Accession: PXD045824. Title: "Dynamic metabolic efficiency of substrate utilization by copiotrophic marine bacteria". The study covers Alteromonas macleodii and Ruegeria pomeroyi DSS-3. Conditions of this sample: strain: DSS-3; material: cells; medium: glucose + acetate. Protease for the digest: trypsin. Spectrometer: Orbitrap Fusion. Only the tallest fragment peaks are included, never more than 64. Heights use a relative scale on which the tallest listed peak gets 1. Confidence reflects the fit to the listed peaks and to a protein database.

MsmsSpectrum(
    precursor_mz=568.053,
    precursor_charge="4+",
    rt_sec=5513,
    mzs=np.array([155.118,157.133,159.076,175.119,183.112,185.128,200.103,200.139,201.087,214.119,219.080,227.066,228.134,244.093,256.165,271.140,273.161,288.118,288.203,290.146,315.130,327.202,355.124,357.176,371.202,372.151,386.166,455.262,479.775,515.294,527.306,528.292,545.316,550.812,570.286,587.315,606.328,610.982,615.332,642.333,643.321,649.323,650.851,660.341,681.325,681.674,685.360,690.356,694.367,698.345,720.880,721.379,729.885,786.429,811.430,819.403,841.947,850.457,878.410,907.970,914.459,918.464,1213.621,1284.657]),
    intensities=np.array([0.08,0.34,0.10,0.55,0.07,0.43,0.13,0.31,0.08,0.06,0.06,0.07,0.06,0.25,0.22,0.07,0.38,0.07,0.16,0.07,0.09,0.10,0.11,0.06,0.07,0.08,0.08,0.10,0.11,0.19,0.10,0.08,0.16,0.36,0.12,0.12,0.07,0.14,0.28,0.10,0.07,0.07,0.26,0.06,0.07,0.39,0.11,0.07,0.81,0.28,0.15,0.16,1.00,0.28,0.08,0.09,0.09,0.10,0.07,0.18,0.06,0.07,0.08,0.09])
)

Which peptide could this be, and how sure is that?
LAAAQDQIASAEAAAVKDVRDR
Est. probability: 99%

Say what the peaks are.
175.119 is y1 | 290.146 is y2 | 545.316 is y4 | 273.161 is y4 2+ | 660.341 is y5 | 479.775 is y8 2+ | 515.294 is y9 2+ | 550.812 is y10 2+ | 615.332 is y11 2+ | 650.851 is y12 2+ | 694.367 is y13 2+ | 729.885 is y14 2+ | 786.429 is y15 2+ | 850.457 is y16 2+ | 907.970 is y17 2+ | 185.128 is b2 | 256.165 is b3 | 327.202 is b4 | 455.262 is b5 | 570.286 is b6 | 698.345 is b7 | 811.430 is b8 | 527.306 is y4-H2O | 528.292 is y4-NH3 | 642.333 is y5-H2O | 643.321 is y5-NH3 | 606.328 is y11-H2O 2+ | 685.360 is y13-H2O 2+ | 720.880 is y14-H2O 2+ | 721.379 is y14-NH3 2+ | 841.947 is y16-NH3 2+ | 681.325 is b7-NH3 | 157.133 is a2 | 159.076 is internal-AS | 200.103 is internal-AQ | 201.087 is internal-AE | 214.119 is internal-AAA | 244.093 is internal-QD | 271.140 is internal-AAQ | 288.118 is internal-SAE | 315.130 is internal-AQD | 357.176 is internal-DQI | 371.202 is internal-DVR | 372.151 is internal-QDQ | 386.166 is internal-AAQD

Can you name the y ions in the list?
y1, y2, y4, y5, y8, y9, y10, y11, y12, y13, y14, y15, y16 and y17.